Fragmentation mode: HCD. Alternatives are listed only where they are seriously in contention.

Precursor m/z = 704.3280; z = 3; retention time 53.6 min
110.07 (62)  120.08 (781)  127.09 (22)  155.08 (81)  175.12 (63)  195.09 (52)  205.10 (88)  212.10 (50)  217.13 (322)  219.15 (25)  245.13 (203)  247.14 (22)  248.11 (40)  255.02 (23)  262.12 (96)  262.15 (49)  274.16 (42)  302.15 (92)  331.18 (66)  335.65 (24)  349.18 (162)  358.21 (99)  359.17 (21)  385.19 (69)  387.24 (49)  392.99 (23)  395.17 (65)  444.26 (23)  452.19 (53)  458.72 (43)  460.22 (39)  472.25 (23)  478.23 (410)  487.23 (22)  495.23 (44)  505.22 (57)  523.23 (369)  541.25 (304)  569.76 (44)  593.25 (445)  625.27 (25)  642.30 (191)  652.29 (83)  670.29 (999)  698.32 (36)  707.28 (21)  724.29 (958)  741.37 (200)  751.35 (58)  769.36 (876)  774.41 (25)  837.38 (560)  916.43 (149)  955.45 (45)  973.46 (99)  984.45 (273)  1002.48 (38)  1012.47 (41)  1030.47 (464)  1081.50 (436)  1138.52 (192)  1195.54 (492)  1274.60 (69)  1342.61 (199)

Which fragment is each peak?
110.07  imm H
120.08  imm F
127.09  internal GP-CO
155.08  internal GP
175.12  y1
195.09  b2
205.10  internal FG
212.10  internal GGP
217.13  internal PF-CO
219.15  internal FV-CO
245.13  internal PF
247.14  internal FV
248.11  b3-H2O
262.12  b6++
262.15  y2
302.15  internal GPF
331.18  y3-H2O
335.65  b7++
349.18  y3
358.21  internal PFL
359.17  internal FGGP
385.19  b8++
395.17  b4
452.19  b5
458.72  b9++
460.22  y4-H2O
478.23  y4
487.23  b10++
495.23  a6
505.22  b6-H2O
523.23  b6
541.25  y9++
569.76  y10++
593.25  y5
642.30  a7
652.29  b7-H2O
670.29  b7
698.32  prec-H2O+++
724.29  y6
741.37  a8
751.35  b8-H2O
769.36  b8
837.38  y7
916.43  b9
955.45  b10-H2O
973.46  b10
984.45  y8
1002.48  a11
1012.47  b11-H2O
1030.47  b11
1081.50  y9
1138.52  y10
1195.54  y11
1274.60  b13
1342.61  y12

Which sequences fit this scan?
HGAEGAFVFGGPFLMDESSR
Posterior probability: 0.99

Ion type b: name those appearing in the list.
b2, b4, b5, b6, b7, b8, b9, b10, b11 and b13.

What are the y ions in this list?
y1, y2, y3, y4, y5, y6, y7, y8, y9, y10, y11 and y12.